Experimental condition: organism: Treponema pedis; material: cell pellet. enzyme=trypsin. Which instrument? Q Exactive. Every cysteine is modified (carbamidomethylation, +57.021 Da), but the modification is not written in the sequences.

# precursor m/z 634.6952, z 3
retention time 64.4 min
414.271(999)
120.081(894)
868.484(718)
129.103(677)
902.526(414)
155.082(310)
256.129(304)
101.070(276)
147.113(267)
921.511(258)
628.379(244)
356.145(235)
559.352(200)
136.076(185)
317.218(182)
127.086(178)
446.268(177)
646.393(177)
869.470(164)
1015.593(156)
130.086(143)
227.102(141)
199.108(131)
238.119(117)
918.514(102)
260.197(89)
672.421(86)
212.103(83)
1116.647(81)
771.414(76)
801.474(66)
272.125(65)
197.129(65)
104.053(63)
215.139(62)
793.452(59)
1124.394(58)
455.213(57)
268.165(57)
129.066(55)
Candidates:
- KGIFLSFQIPEEVPGLK | 99%
Elemental formula: C91H144N20O24 | Precursor mass error: -1.3 ppm | Bond coverage: 11 of 16 | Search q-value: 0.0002 | Protein: FeS assembly ATPase SufC (sufC, S6A065) | Position in protein: 80-96
Fragment matches:
ion	m/z
y1 +K	147.113
y2 +L	260.197
y3 +G	317.218
y4 +P	414.271
y7 +EEV	771.414
y8 +P	868.484
b4	446.268
b5 +L	559.352
b6 +S	646.393
b7 +F	793.452
b8 +Q	921.511
y1-H2O	129.103
y1-NH3	130.086
b6-H2O	628.379
b16-H2O++	869.470
int. PG-CO	127.086
int. PG	155.082
int. VP	197.129
int. PE-CO	199.108
int. PE	227.102
int. PGL	268.165
int. PEE	356.145
int. PEEV	455.213
immonium Q	101.070
immonium F	120.081